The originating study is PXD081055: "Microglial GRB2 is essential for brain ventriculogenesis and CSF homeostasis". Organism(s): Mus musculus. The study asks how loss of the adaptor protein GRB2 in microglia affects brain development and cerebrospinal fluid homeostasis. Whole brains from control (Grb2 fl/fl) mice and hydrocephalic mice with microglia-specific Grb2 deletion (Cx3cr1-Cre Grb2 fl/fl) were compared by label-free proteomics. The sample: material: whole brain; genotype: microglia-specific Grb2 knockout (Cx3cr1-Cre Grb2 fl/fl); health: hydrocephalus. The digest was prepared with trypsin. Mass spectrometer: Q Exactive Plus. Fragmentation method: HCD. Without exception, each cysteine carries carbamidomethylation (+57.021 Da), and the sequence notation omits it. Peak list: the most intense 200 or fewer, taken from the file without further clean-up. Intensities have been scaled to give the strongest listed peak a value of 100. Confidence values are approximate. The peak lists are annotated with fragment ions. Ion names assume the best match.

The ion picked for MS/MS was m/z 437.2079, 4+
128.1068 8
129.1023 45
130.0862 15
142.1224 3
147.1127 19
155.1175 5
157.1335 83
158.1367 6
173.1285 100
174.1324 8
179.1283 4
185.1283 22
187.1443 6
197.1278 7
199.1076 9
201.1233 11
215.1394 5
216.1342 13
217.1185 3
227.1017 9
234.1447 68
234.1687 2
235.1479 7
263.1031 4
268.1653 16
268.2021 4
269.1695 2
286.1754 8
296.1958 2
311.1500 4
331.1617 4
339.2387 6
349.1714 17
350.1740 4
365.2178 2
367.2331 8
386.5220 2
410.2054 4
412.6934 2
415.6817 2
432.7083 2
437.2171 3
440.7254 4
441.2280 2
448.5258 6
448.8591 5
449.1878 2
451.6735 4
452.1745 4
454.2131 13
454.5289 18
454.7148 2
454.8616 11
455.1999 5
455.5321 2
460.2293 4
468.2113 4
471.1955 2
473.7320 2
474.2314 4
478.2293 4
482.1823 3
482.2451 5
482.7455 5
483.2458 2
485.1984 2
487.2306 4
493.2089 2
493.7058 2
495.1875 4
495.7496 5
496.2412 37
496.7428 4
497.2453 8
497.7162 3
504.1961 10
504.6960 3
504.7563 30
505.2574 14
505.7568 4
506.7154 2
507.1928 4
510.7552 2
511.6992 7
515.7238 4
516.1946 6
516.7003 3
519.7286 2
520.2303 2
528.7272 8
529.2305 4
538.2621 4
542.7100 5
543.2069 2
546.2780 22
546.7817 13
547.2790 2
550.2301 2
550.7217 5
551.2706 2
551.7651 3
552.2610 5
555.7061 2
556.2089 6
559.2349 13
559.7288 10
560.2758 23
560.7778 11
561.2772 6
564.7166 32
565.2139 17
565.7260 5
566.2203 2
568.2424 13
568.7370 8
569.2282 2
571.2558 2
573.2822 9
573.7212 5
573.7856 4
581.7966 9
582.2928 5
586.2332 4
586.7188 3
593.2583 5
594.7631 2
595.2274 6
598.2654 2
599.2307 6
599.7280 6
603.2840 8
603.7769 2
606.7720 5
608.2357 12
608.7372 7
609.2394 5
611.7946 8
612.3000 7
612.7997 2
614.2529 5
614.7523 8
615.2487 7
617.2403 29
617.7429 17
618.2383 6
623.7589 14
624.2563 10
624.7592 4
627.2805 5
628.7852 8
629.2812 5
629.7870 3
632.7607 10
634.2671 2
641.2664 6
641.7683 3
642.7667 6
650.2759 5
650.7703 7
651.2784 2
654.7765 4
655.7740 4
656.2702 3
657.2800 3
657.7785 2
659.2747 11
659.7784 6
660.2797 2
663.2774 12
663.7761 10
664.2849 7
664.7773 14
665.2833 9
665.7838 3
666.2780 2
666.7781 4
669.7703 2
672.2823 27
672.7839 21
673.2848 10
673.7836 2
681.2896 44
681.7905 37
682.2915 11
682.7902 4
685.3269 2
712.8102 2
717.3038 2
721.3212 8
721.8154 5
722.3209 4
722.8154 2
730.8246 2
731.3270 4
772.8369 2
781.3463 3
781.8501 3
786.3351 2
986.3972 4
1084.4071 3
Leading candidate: unassigned
Neutral mass: 1744.802 Da